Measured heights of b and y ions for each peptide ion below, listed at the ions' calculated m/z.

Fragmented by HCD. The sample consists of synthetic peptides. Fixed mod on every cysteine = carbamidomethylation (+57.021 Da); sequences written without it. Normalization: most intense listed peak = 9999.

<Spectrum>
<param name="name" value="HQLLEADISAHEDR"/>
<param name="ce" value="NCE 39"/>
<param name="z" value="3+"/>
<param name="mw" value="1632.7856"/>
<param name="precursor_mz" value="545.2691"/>
<masses>175.119 246.650 266.125 278.627 290.146 311.171 314.146 346.690 357.662 379.209 414.204 419.188 471.717 492.293 507.236 556.247 571.757 621.336 627.284 628.299 692.373 714.317 807.400 827.401 920.484 942.428 1007.516 1013.465 1078.553 1142.507 1255.591</masses>
<heights>4909 126 5908 4892 2983 329 1218 149 2355 3376 899 3435 251 2617 506 5029 298 3325 4233 1216 1252 9999 4855 2374 159 1654 46 1797 94 1432 617</heights>
<annotation>"y(1)+" "b(4)++" "b(2)+" "y(4)++" "y(2)+" "b(5)++" "y(5)++" "b(6)++" "y(6)++" "b(3)+" "y(7)++" "y(3)+" "y(8)++" "b(4)+" "y(9)++" "y(4)+" "y(10)++" "b(5)+" "y(5)+" "y(11)++" "b(6)+" "y(6)+" "b(7)+" "y(7)+" "b(8)+" "y(8)+" "b(9)+" "y(9)+" "b(10)+" "y(10)+" "y(11)+"</annotation>
</Spectrum>

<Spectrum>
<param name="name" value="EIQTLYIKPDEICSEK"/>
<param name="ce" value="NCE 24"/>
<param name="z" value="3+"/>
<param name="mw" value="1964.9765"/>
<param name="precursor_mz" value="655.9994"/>
<masses>147.113 243.134 276.155 363.187 371.193 472.240 489.216 523.218 553.263 585.324 601.327 609.805 636.302 691.337 747.879 748.388 765.345 798.403 861.472 862.432 880.372 918.974 977.424 1105.519 1218.604 1381.667</masses>
<heights>160 785 39 99 366 272 1216 283 3149 108 95 1698 194 9999 3925 2496 225 8222 56 5869 146 104 2983 452 135 87</heights>
<annotation>"y(1)+" "b(2)+" "y(2)+" "y(3)+" "b(3)+" "b(4)+" "y(8)++" "y(4)+" "y(9)++" "b(5)+" "b(10)++" "y(10)++" "y(5)+" "y(11)++" "y(12)++" "b(6)+" "y(6)+" "y(13)++" "b(7)+" "y(14)++" "y(7)+" "y(15)++" "y(8)+" "y(9)+" "y(10)+" "y(11)+"</annotation>
</Spectrum>

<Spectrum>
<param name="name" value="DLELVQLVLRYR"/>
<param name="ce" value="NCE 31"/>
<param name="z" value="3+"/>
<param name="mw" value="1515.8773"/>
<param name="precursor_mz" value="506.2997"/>
<masses>175.119 229.118 304.187 338.182 353.722 358.161 410.264 471.245 474.293 494.283 523.827 580.369 607.367 644.890 701.432 706.436 819.520 947.578</masses>
<heights>262 1345 37 83 127 668 217 31 1318 64 2888 5141 104 9999 62 368 102 121</heights>
<annotation>"y(1)+" "b(2)+" "y(4)++" "y(2)+" "y(5)++" "b(3)+" "y(6)++" "b(4)+" "y(7)++" "y(3)+" "y(8)++" "y(9)++" "y(4)+" "y(10)++" "y(11)++" "y(5)+" "y(6)+" "y(7)+"</annotation>
</Spectrum>

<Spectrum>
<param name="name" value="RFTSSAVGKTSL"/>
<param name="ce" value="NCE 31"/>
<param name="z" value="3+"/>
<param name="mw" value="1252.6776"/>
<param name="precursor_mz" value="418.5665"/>
<masses>132.102 219.134 304.177 320.182 448.277 492.257 505.298 579.289 604.366 650.326</masses>
<heights>1097 1322 1230 1341 1582 1623 8451 7099 3044 9999</heights>
<annotation>"y(1)+" "y(2)+" "b(2)+" "y(3)+" "y(4)+" "b(4)+" "y(5)+" "b(5)+" "y(6)+" "b(6)+"</annotation>
</Spectrum>

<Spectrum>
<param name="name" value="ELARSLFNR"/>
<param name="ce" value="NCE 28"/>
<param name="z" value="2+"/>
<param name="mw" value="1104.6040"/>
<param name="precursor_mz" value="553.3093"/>
<masses>175.119 243.134 289.162 396.727 432.246 436.230 470.272 488.788 549.314 636.346 670.388 817.457 931.500</masses>
<heights>4279 1295 699 458 578 1911 1398 9999 1449 3845 1341 1545 4235</heights>
<annotation>"y(1)+" "b(2)+" "y(2)+" "y(6)++" "y(7)++" "y(3)+" "b(4)+" "y(8)++" "y(4)+" "y(5)+" "b(6)+" "b(7)+" "b(8)+"</annotation>
</Spectrum>

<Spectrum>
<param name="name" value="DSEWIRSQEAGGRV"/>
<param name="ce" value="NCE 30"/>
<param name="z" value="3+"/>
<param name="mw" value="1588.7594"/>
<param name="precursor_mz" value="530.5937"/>
<masses>118.086 203.066 331.209 332.109 388.230 394.190 459.267 480.254 518.188 536.797 588.310 629.836 694.357 737.873 787.373 803.401 1002.464</masses>
<heights>153 1153 121 851 1344 86 1667 3571 466 6474 1141 9999 4331 158 124 414 213</heights>
<annotation>"y(1)+" "b(2)+" "y(3)+" "b(3)+" "y(4)+" "b(6)++" "y(5)+" "y(9)++" "b(4)+" "y(10)++" "y(6)+" "y(11)++" "y(12)++" "y(13)++" "b(6)+" "y(8)+" "b(8)+"</annotation>
</Spectrum>

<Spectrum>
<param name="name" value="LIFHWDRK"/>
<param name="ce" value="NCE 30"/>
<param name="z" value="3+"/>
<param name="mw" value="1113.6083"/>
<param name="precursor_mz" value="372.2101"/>
<masses>147.113 152.111 227.175 302.664 303.214 371.193 418.241 444.727 501.269 604.320 741.379 888.448</masses>
<heights>706 75 395 98 1675 9999 1454 4453 1771 9936 3017 659</heights>
<annotation>"y(1)+" "y(2)++" "b(2)+" "y(4)++" "y(2)+" "y(5)++" "y(3)+" "y(6)++" "y(7)++" "y(4)+" "y(5)+" "y(6)+"</annotation>
</Spectrum>